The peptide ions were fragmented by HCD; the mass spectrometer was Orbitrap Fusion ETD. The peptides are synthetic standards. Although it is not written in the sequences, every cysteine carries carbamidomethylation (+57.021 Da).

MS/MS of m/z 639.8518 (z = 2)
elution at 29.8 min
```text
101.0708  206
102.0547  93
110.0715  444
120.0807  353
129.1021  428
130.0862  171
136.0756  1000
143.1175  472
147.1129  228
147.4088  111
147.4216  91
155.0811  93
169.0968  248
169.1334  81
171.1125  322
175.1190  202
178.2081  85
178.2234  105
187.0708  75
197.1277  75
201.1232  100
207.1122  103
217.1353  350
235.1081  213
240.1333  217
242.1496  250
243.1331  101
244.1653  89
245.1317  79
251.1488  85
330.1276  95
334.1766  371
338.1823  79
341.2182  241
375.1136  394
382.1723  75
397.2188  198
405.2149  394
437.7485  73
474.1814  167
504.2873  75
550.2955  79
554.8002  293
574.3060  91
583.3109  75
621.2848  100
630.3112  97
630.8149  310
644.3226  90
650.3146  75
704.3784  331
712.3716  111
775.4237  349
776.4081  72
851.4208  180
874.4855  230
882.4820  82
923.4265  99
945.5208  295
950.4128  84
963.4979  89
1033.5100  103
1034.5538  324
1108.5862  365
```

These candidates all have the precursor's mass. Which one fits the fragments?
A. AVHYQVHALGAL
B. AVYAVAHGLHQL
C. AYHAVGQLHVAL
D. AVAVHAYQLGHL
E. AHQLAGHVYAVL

Best fit: B
Series b and y, matched ions: 4 for A, 15 for B, 2 for C, 7 for D and 1 for E.

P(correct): 99%
Fragment matches:
397.2188: y3
704.3784: y6
775.4237: y7
874.4855: y8
437.7485: y8++
945.5208: y9
1108.5862: y10
554.8002: y10++
171.1125: b2
334.1766: b3
405.2149: b4
504.2873: b5
712.3716: b7
882.4820: b9
574.3060: b11++
242.1496: y2-H2O
243.1331: y2-NH3
550.2955: y5-NH3
143.1175: a2
207.1122: int YA-CO
235.1081: int YA
251.1488: int LH
101.0708: imm. Q
110.0715: imm. H
136.0756: imm. Y